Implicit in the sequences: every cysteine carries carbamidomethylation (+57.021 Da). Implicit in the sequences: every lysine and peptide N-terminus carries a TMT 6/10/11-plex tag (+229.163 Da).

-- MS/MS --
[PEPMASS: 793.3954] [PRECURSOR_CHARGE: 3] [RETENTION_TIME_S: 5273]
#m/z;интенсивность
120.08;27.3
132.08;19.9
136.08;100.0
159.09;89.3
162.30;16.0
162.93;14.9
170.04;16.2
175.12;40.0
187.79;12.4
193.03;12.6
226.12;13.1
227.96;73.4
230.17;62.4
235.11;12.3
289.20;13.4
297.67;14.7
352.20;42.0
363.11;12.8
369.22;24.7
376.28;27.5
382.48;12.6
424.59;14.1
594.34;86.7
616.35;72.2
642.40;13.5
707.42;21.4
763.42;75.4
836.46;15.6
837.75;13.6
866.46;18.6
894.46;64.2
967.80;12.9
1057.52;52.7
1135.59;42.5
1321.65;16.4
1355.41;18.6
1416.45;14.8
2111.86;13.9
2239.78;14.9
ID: TIGDFMYWGNQEIPQPPR
P(correct): 0.99
Modifications: only the fixed ones
Calculated monoisotopic mass: 2377.1728 Da
Error: -3.5 ppm
Share of listed intensity explained: 70%
From protein: LD23292p (Mcr, Q9VLT3)
Species: Drosophila melanogaster
Order not fixed by the main ion series: T1-D4, G9-Q11, P14-Q15
What each peak is:
120.08  imm(F)
136.08  imm(Y)
159.09  imm(W)
175.12  y1
226.12  int PQ
230.17  cleaved tag
297.67  y5++
352.20  y3-NH3
369.22  y3
594.34  y5
616.35  b4
707.42  y6
763.42  b5
836.46  y7
866.46  a6
894.46  b6
1057.52  b7
1135.59  y10

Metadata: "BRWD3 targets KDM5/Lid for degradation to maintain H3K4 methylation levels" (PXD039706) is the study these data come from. The analysed material came from Drosophila melanogaster. Sample details: material: embryos; time: 18-24 h after egg laying; extract: anti-HA immunoprecipitation; mixed conditions: BRWD3-HA IP and Oregon-R control IP, 3 replicates each. Digested with trypsin. The peptide ions were fragmented by HCD; the mass spectrometer was Orbitrap Fusion.